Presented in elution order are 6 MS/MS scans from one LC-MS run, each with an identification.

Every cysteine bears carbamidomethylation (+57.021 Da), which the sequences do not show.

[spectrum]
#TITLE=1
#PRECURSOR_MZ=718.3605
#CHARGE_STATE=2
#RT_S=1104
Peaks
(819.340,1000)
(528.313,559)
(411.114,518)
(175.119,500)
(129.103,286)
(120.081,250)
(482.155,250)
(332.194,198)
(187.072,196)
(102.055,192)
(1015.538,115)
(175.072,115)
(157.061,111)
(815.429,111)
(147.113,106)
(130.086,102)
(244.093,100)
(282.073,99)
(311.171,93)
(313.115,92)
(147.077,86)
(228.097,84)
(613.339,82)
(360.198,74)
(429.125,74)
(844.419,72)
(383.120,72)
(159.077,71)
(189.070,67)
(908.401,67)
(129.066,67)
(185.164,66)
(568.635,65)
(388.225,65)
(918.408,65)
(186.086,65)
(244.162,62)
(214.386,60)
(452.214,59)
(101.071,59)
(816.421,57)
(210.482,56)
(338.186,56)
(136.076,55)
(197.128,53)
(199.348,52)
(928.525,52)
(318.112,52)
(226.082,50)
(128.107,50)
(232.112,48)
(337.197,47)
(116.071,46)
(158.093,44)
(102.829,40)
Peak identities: {"147.11": "y1 +K", "332.19": "y3 +NA", "528.31": "y5 +PV", "815.43": "y8 +DTA", "1015.54": "y10 +SL", "175.07": "b2 +SS", "129.10": "y1-H2O", "130.09": "y1-NH3", "157.06": "b2-H2O", "244.09": "b3-H2O", "147.08": "a2", "311.17": "int. PVN"}
Assignment: SSSSASLDTAPVNAK with an M+1 precursor
Confidence in the match: almost certain
Alternatives: nothing close
Bonds covered: 6 of 14

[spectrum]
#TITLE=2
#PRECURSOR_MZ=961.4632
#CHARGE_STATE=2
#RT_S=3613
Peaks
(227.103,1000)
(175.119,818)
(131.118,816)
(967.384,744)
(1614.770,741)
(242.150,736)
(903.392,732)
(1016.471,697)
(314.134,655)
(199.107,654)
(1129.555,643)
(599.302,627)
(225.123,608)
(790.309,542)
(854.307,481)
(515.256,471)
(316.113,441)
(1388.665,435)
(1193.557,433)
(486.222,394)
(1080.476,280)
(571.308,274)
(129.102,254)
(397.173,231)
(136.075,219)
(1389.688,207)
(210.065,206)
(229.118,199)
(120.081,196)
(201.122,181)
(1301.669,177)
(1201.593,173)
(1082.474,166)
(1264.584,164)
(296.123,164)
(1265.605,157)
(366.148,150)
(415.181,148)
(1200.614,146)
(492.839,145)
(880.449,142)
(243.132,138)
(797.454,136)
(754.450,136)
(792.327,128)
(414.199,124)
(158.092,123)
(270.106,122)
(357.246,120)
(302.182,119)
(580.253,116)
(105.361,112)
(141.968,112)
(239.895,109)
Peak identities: {"175.12": "y1 +R", "854.31": "y6", "967.38": "y7 +L", "1080.48": "y8 +L", "1193.56": "y9 +L", "1264.58": "y10 +A", "242.15": "b2 +LQ", "158.09": "y1-NH3", "414.20": "y3-H2O", "515.26": "y4-CH4SO", "790.31": "y6-CH4SO", "903.39": "y7-CH4SO", "1016.47": "y8-CH4SO", "1129.56": "y9-CH4SO", "1614.77": "y14-CH4SO", "225.12": "b2-NH3", "296.12": "int. PES-H2O", "314.13": "int. PES", "415.18": "int. PEST", "599.30": "int. PESTAL"}
Assignment: LQPESTALLLCDM[Oxidation]QER with an M+2 precursor
Confidence in the match: highly likely
Alternatives: nothing close
Bonds covered: 7 of 15

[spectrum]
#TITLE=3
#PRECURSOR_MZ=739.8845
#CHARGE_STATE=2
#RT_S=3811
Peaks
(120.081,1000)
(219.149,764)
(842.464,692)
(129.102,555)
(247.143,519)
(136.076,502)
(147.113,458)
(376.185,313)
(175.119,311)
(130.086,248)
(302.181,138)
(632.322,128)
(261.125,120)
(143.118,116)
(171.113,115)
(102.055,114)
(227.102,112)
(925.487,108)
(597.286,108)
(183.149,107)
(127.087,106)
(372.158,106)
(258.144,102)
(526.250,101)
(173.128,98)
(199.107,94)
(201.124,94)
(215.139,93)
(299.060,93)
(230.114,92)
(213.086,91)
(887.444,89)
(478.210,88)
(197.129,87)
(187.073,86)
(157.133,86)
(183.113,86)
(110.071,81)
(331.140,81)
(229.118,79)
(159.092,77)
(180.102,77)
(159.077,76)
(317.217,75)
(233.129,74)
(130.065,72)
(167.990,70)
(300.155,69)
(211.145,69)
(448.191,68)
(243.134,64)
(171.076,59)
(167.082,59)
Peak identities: {"147.11": "y1 +K", "317.22": "y3 +AV", "632.32": "y6 +GEE", "842.46": "y8 +PL", "247.14": "b2 +FV", "376.19": "b3 +E", "129.10": "y1-H2O", "130.09": "y1-NH3", "219.15": "a2", "143.12": "int. LG-CO", "159.08": "int. GE-CO", "171.11": "int. LG", "183.15": "int. PL-CO", "187.07": "int. GE", "201.12": "int. VE-CO", "211.15": "int. PL", "215.14": "int. EI-CO", "229.12": "int. VE", "233.13": "int. IM[Oxidation]-CO", "243.13": "int. EI", "261.13": "int. IM[Oxidation]", "300.16": "int. LGE", "526.25": "int. PLGEE", "597.29": "int. PLGEEA", "102.06": "immonium E", "120.08": "immonium F"}
Assignment: FVEIM[Oxidation]PLGEEAVK with an M+1 precursor
Confidence in the match: almost certain
Alternatives: nothing close
Bonds covered: 6 of 12

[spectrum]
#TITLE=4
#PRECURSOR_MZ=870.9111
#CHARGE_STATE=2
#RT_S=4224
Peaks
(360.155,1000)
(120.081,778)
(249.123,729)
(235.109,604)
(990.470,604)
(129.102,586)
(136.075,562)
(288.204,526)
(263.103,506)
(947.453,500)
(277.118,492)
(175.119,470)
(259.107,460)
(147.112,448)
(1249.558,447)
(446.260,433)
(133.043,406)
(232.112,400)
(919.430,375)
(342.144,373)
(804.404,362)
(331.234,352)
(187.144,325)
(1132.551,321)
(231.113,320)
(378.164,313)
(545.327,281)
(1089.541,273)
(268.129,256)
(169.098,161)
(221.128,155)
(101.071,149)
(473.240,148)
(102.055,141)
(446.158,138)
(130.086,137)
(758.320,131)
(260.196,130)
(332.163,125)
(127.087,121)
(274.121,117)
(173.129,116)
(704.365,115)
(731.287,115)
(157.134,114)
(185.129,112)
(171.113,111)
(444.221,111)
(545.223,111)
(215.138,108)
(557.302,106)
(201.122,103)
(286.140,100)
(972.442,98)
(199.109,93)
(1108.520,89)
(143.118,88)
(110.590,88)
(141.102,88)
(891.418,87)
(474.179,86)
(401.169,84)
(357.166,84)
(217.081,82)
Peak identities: {"147.11": "y1 +K", "260.20": "y2 +I", "331.23": "y3 +A", "446.26": "y4 +D", "545.33": "y5 +V", "804.40": "y8 +SGD", "919.43": "y9 +D", "990.47": "y10 +A", "1089.54": "y11 +V", "1249.56": "y12 +C", "277.12": "b2 +EF", "378.16": "b3 +T", "129.10": "y1-H2O", "130.09": "y1-NH3", "259.11": "b2-H2O", "360.16": "b3-H2O", "473.24": "b4-H2O", "102.06": "a1", "249.12": "a2", "143.12": "int. VA-CO", "157.13": "int. AI-CO", "171.11": "int. VA", "185.13": "int. AI", "187.14": "int. TI-CO", "215.14": "int. TI", "274.12": "int. IC", "286.14": "int. VAD", "120.08": "immonium F", "133.04": "immonium C(cam)"}
Assignment: EFTICVADSGDVDAIK with an M+1 precursor
Confidence in the match: almost certain
Alternatives: nothing close
Bonds covered: 12 of 15

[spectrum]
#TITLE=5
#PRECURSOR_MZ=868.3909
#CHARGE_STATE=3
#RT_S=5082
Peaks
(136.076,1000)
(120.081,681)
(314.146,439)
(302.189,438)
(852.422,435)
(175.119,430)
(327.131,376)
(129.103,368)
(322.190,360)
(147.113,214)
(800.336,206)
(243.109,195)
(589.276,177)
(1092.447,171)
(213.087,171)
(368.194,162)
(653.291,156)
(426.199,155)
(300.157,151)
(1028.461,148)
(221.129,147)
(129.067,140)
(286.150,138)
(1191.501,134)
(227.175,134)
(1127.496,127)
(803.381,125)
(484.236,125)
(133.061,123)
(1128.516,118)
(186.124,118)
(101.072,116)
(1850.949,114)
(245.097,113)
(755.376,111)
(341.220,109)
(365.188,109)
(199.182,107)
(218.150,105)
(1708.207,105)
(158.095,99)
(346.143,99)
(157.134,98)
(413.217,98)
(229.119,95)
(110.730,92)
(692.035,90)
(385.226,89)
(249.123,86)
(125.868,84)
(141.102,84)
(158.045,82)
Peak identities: {"147.11": "y1 +K", "218.15": "y2 +A", "365.19": "y3 +M[Oxidation]", "800.34": "y6 +FCQ", "1092.45": "y8 +YE", "1191.50": "y9 +V", "129.07": "b2 +GA", "243.11": "b3 +N", "314.15": "b4 +A", "413.22": "b5 +V", "129.10": "y1-H2O", "589.28": "y5-CH4SO", "803.38": "b9-H2O", "101.07": "a2", "286.15": "a4", "327.13": "int. PDN", "426.20": "int. PDNV", "120.08": "immonium F", "136.08": "immonium Y"}
Assignment: GANAVGYTSYPDNVVYEFCQM[Oxidation]AK with an M+3 precursor
Confidence in the match: highly likely
Alternatives: nothing close
Bonds covered: 10 of 22

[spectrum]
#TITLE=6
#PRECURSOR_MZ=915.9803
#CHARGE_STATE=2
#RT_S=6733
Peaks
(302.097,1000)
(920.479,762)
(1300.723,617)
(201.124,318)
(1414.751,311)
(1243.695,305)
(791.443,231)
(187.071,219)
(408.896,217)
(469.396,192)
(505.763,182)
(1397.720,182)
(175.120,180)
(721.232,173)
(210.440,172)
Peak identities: {"175.12": "y1 +R", "791.44": "y7", "920.48": "y8 +E", "1243.70": "y11 +PLL", "1300.72": "y12 +G", "1414.75": "y13 +N", "187.07": "b2 +GE", "302.10": "b3 +D", "1397.72": "y13-NH3"}
Assignment: GEDINGPLLEEAFAVVR with an M+2 precursor
Confidence in the match: almost certain
Alternatives: nothing close
Bonds covered: 8 of 16

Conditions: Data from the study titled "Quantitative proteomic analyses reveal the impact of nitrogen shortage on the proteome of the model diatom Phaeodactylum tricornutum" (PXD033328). Source organism: Phaeodactylum tricornutum. Recorded for this sample: strain: Pt1 CCMP2561; material: cells; time: 7 days. Enzyme used for proteolysis: trypsin. Instrument and fragmentation method: Q Exactive HF, HCD.